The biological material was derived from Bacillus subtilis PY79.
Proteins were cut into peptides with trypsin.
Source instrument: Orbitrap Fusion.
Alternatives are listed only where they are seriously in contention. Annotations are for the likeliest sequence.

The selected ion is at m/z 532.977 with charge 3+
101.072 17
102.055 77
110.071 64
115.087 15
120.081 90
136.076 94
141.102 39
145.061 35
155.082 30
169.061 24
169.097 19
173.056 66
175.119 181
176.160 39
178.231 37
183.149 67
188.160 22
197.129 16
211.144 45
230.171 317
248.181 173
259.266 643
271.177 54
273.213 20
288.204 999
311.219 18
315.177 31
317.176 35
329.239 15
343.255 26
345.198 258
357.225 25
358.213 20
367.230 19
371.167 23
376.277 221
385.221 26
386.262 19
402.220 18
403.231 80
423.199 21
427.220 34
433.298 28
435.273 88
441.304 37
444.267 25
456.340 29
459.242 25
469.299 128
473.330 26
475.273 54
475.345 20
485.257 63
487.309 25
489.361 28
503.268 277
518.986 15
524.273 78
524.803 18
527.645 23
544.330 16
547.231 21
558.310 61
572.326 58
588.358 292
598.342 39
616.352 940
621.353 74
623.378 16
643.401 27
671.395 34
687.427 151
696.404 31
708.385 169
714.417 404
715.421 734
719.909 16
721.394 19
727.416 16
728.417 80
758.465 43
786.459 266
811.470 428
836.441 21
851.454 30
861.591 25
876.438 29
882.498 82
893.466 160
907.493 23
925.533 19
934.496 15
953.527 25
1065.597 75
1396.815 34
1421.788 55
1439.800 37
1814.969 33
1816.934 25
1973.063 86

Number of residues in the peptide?
The peptide has 13 residues.

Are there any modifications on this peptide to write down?
Yes. Present: a TMT 6/10/11-plex tag on the N-terminus, deamidation on N1 and deamidation on N11.

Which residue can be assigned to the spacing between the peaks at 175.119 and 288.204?
A residue mass of 113.084, that of leucine or isoleucine (L/I), matches the observed gap of 113.085.

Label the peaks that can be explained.
175.12 y1; 288.20 y2; 403.23 y3; 714.42 y6; 811.47 y7; 345.20 b1; 402.22 b2; 503.27 b3; 616.35 b4; 715.42 b5; 786.46 b6; 271.18 y2-NH3; 385.22 y3-H2O; 696.40 y6-H2O; 485.26 b3-H2O; 598.34 b4-H2O; 475.27 a3; 588.36 a4; 687.43 a5; 758.47 a6; 141.10 internal-AP-CO; 169.10 internal-AP; 183.15 internal-PL-CO; 211.14 internal-PL; 427.22 internal-PLTN[Deamidated]; 524.27 internal-PPLTN[Deamidated]; 230.17 intact tag

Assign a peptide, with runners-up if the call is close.
[TMT6plex]-N[Deamidated]GTLVAPPLTN[Deamidated]LR, probability 99%

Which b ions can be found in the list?
b1, b2, b3, b4, b5 and b6.

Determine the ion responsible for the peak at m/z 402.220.
The peak at m/z 402.220 comes from b2, that is, the first 2 residues (NG), charge 1+.